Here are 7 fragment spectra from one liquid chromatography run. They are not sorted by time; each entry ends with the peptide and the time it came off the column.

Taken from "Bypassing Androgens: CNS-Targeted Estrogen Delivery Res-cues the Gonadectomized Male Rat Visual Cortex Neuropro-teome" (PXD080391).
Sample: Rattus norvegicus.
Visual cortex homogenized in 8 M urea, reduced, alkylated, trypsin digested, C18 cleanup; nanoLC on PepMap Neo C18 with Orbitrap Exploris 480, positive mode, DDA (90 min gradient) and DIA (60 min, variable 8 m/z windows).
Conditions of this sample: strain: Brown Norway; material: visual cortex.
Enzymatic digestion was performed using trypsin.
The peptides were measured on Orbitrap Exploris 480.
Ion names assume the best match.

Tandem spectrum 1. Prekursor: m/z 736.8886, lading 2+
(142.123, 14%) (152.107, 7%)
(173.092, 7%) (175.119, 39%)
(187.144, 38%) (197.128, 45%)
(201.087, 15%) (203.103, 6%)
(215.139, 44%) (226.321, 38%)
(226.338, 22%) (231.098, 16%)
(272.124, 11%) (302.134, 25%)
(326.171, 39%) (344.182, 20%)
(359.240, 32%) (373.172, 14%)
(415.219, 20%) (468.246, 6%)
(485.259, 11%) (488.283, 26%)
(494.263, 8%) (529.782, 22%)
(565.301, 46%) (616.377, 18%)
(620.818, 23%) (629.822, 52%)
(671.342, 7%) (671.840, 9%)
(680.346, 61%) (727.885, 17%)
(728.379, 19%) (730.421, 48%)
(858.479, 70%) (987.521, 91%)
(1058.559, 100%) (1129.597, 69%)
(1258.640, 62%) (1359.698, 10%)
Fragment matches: {"175.119": "y1 +R", "359.240": "y3 +AI", "488.283": "y4 +E", "616.377": "y5 +K", "730.421": "y6 +N", "858.479": "y7 +Q", "987.521": "y8 +E", "494.263": "y8²⁺", "1058.559": "y9 +A", "529.782": "y9²⁺", "1129.597": "y10 +A", "565.301": "y10²⁺", "1258.640": "y11 +E", "629.822": "y11²⁺", "680.346": "y12²⁺ +T", "215.139": "b2 +LT", "344.182": "b3 +E", "415.219": "b4 +A", "485.259": "y8-H2O²⁺", "620.818": "y11-H2O²⁺", "671.342": "y12-H2O²⁺", "671.840": "y12-NH3²⁺", "197.128": "b2-H2O", "326.171": "b3-H2O", "468.246": "b5-H2O", "187.144": "a2", "727.885": "prec-H2O²⁺", "728.379": "prec-NH3²⁺", "173.092": "int EA-CO", "201.087": "int EA", "203.103": "int TE-CO", "231.098": "int TE", "272.124": "int EAA", "302.134": "int TEA", "373.172": "int TEAA"}
Matches:
- LTEAAEQNKEAIR: 99%
RT: 24.6 min

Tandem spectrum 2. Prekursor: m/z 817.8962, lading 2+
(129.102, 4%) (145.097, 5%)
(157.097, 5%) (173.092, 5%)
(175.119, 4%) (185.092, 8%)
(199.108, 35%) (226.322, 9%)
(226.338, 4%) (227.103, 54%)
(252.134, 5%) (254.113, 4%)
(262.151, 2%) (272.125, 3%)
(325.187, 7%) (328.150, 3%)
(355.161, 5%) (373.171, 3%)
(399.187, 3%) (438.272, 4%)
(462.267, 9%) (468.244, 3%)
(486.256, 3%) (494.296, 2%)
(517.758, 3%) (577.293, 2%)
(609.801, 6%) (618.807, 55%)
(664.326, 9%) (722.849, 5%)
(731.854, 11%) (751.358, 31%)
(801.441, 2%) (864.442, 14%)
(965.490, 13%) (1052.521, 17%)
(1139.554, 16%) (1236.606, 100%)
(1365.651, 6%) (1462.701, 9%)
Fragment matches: {"175.119": "y1 +R", "262.151": "y2 +S", "462.267": "y4 +TV", "577.293": "y5 +D", "664.326": "y6 +S", "751.358": "y7 +S", "864.442": "y8 +L", "965.490": "y9 +T", "1052.521": "y10 +S", "1139.554": "y11 +S", "1236.606": "y12 +P", "618.807": "y12²⁺", "1365.651": "y13 +E", "1462.701": "y14 +P", "731.854": "y14²⁺", "173.092": "b2 +AT", "399.187": "b4 +PE", "517.758": "y10-H2O²⁺", "609.801": "y12-H2O²⁺", "722.849": "y14-H2O²⁺", "252.134": "b3-H2O", "145.097": "a2", "157.097": "int PS-CO", "185.092": "int PS", "199.108": "int TP", "227.103": "int PE", "254.113": "int PSS-H2O", "272.125": "int PSS", "328.150": "int TPE", "373.171": "int PSST", "486.256": "int PSSTL"}
Matches:
- ATPEPSSTLSSDTVSR: 99%
RT: 40.6 min

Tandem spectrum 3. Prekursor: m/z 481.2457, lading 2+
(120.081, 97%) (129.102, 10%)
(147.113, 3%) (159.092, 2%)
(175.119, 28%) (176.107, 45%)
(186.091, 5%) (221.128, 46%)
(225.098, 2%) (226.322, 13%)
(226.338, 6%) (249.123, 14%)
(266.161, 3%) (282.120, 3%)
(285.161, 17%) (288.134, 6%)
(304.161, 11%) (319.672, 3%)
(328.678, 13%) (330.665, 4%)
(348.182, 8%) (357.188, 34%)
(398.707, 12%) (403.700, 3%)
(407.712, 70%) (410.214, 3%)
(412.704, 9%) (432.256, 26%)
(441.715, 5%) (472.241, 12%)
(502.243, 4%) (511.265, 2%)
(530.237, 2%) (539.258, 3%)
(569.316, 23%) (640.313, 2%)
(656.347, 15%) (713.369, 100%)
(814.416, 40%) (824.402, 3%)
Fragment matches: {"175.119": "y1 +R", "304.161": "y2 +E", "432.256": "y3 +K", "569.316": "y4 +H", "285.161": "y4²⁺", "656.347": "y5 +S", "328.678": "y5²⁺", "713.369": "y6 +G", "357.188": "y6²⁺", "814.416": "y7 +T", "407.712": "y7²⁺", "249.123": "b2 +FT", "530.237": "b5 +GSH", "319.672": "y5-H2O²⁺", "348.182": "y6-H2O²⁺", "398.707": "y7-H2O²⁺", "288.134": "b3-H2O", "221.128": "a2", "502.243": "a5", "472.241": "prec-H2O²⁺", "225.098": "int SH", "266.161": "int HK", "282.120": "int GSH", "410.214": "int GSHK", "120.081": "Imm-F"}
Matches:
- FTGSHKER: 99%
RT: 4.8 min

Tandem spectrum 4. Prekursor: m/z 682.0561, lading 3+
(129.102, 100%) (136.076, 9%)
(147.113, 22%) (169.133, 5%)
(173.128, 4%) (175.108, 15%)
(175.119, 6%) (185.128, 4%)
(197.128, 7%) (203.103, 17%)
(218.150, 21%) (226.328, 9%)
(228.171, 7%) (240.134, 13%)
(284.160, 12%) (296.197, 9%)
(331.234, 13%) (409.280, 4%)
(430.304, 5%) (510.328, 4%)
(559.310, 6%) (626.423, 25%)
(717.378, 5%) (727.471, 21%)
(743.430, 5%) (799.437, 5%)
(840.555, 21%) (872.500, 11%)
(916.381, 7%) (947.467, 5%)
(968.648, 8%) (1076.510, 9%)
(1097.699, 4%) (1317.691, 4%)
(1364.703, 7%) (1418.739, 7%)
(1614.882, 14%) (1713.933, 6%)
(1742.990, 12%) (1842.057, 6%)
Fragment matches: {"147.113": "y1 +K", "218.150": "y2 +A", "331.234": "y3 +L", "430.304": "y4 +V", "626.423": "y6 +PV", "727.471": "y7 +T", "840.555": "y8 +L", "968.648": "y9 +K", "1097.699": "y10 +E", "743.430": "y14²⁺", "1742.990": "y16 +KE", "1842.057": "y17 +V", "203.103": "b2 +TT", "559.310": "b5 +VKE", "717.378": "b7 +SA", "947.467": "b9 +TE", "1076.510": "b10 +E", "1317.691": "b12 +KL", "1418.739": "b13 +T", "1713.933": "b16 +PVV", "129.102": "y1-H2O", "799.437": "y15-NH3²⁺", "284.160": "b3-H2O", "175.108": "a2", "169.133": "int PV-CO", "185.128": "int LA", "197.128": "int PV", "228.171": "int VK", "296.197": "int PVV", "409.280": "int PVVL"}
Matches:
- TTVKESATEEKLTPVVLAK: 99%
RT: 44.7 min

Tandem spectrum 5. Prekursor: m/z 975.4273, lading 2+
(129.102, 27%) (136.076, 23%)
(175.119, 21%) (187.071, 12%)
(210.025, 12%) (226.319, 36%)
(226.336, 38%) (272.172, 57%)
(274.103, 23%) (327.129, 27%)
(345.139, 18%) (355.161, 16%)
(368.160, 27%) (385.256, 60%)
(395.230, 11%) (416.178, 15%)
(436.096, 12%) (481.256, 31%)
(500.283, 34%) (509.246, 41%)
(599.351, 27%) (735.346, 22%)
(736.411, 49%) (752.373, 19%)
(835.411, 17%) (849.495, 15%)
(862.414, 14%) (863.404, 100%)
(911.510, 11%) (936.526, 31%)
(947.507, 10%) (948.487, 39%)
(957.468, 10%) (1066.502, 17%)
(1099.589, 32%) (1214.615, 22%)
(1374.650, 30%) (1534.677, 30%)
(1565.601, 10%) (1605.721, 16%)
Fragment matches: {"175.119": "y1 +R", "272.172": "y2 +P", "385.256": "y3 +I", "500.283": "y4 +D", "599.351": "y5 +V", "736.411": "y6 +H", "849.495": "y7 +L", "936.526": "y8 +S", "1099.589": "y9 +Y", "1214.615": "y10 +D", "1374.650": "y11 +C[Carbamidomethyl]", "1534.677": "y12 +C[Carbamidomethyl]", "1605.721": "y13 +A", "187.071": "b2 +AD", "274.103": "b3 +S", "345.139": "b4 +A", "416.178": "b5 +A", "1565.601": "b14", "327.129": "b4-H2O", "436.096": "int C[Carbamidomethyl]C[Carbamidomethyl]D", "136.076": "Imm-Y"}
Matches:
- ADSAAC[Carbamidomethyl]C[Carbamidomethyl]DYSLHVDIPR: 99%
RT: 58.9 min

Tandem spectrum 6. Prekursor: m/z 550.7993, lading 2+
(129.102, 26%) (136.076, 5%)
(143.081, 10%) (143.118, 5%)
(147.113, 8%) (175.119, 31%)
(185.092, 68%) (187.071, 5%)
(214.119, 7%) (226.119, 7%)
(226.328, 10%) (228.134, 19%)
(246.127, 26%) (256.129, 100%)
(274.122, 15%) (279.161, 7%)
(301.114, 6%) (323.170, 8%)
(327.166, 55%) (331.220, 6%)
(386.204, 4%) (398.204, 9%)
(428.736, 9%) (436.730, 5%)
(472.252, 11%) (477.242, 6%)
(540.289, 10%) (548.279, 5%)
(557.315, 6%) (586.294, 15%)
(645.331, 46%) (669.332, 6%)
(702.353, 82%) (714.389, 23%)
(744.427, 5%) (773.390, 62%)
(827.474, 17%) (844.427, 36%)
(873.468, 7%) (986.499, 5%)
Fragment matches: {"175.119": "y1 +R", "472.252": "y4 +PAE", "586.294": "y5 +N", "714.389": "y6 +K", "827.474": "y7 +I", "274.122": "b2 +C[Carbamidomethyl]L", "246.127": "a2"}
Matches:
- C[Carbamidomethyl]LIKNPAER: 99%
RT: 30.3 min

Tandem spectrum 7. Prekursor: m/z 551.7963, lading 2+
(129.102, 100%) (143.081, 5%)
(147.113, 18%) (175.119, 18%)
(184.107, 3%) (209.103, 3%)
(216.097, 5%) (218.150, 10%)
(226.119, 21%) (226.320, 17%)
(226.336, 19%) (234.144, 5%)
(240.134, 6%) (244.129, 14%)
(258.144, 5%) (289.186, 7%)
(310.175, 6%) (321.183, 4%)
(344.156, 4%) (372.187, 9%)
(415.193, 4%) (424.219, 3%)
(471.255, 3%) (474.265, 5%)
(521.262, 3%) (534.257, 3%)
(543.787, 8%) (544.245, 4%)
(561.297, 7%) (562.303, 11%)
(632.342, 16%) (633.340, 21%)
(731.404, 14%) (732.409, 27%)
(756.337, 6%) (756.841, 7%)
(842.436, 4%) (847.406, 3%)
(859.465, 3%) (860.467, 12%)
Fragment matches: {"147.113": "y1 +K", "218.150": "y2 +A", "289.186": "y3 +A", "474.265": "y5 +GQ", "561.297": "y6 +S", "731.404": "y8 +VA", "859.465": "y9 +Q", "244.129": "b2 +DK", "372.187": "b3 +Q", "471.255": "b4 +V", "129.102": "y1-H2O", "842.436": "y9-NH3", "226.119": "b2-H2O", "216.097": "int ASG", "240.134": "int VAS-H2O", "258.144": "int VAS", "344.156": "int ASGQ"}
Matches:
- DKQVASGQAAK: 99%
RT: 6.0 min